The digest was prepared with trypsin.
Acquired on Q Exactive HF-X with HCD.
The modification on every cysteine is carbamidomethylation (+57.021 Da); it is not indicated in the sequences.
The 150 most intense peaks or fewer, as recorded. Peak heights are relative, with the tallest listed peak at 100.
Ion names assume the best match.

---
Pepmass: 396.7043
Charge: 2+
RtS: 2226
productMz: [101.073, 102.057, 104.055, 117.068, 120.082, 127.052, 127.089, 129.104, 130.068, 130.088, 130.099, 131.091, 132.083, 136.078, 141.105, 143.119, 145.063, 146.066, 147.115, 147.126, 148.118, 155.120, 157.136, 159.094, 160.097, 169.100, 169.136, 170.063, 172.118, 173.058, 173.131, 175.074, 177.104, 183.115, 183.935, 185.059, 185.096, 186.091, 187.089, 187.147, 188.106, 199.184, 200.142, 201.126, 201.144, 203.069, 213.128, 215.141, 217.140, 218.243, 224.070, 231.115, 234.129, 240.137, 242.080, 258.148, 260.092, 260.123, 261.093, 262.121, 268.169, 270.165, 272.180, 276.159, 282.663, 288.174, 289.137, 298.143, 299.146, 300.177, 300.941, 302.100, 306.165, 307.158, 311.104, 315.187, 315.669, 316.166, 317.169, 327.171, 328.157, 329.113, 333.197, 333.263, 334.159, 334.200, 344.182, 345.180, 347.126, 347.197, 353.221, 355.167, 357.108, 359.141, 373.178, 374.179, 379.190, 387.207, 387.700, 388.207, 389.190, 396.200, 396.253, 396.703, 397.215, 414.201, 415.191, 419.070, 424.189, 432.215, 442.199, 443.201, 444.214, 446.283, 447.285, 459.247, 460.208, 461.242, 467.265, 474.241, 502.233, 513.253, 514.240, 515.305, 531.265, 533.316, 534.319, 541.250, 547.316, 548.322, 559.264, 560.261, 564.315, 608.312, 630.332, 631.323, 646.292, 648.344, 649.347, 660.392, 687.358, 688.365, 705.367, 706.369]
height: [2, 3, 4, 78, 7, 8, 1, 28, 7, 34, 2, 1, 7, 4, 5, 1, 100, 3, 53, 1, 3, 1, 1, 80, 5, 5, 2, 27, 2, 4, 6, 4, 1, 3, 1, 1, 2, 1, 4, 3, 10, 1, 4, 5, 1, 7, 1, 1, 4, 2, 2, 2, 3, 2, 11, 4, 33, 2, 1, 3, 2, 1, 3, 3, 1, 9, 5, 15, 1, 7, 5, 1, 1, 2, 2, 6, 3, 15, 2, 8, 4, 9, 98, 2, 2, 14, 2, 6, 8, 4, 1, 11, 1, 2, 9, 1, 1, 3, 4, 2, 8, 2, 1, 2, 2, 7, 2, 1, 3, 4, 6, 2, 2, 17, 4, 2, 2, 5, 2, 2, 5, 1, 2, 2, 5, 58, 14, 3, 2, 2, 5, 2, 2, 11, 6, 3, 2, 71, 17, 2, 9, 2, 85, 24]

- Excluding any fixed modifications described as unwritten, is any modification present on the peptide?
  No reportable modification.

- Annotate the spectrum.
  - a2, 117.068
- b2-18, 127.052
- y1-18, 129.104
- y1-17, 130.088
- y1-17 13C, 131.091
- b2, 145.063
- b2 13C, 146.066
- y1, 147.115
- y1 13C, 148.118
- W immonium, 159.094
- W immonium 13C, 160.097
- internal GD, 173.058
- internal SL-28, 173.131
- internal DS-28, 175.074
- internal SL-18, 183.115
- internal DS-18, 185.059
- internal SL, 201.126
- internal DS, 203.069
- b3-18, 242.080
- b3, 260.092
- b3 13C, 261.093
- internal LW-28, 272.180
- internal LW, 300.177
- y2-18, 315.187
- y5-18^2, 315.669
- b4-18, 329.113
- y2, 333.197
- y2 13C, 334.200
- y6-18^2, 344.182
- b4, 347.126
- internal GDSL, 373.178
- internal GDSL 13C, 374.179
- internal SLW, 387.207
- precursor-18^2, 387.700
- internal SLW 13C, 388.207
- precursor^2, 396.703
- a5, 432.215
- b5-18, 442.199
- b5-18 13C, 443.201
- y3, 446.283
- y3 13C, 447.285
- b5, 460.208
- y4-18, 515.305
- y4, 533.316
- y4 13C, 534.319
- y5-18, 630.332
- y5-17, 631.323
- b6, 646.292
- y5, 648.344
- y5 13C, 649.347
- y6-18, 687.358
- y6-18 13C, 688.365
- y6, 705.367
- y6 13C, 706.369

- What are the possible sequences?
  {"SGDSLWK": 0.99}